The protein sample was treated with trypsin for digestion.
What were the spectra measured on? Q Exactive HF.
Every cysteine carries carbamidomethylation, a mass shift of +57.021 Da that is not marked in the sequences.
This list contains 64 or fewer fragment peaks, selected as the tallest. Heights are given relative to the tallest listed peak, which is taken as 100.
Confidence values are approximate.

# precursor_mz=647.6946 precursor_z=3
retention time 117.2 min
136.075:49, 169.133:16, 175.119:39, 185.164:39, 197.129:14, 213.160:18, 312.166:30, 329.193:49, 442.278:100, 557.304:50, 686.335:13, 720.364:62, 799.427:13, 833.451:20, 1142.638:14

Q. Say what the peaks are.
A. 175.119: y1, 329.193: y3, 442.278: y4, 557.304: y5, 720.364: y6, 833.451: y7, 213.160: b2, 686.335: b7, 799.427: b8, 312.166: y3-NH3, 185.164: a2, 169.133: PV-CO internal, 197.129: PV internal, 136.075: imm. Y

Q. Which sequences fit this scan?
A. LVADATDLPVILYDIPGR
ID confidence: confident, 99%
Other candidates: none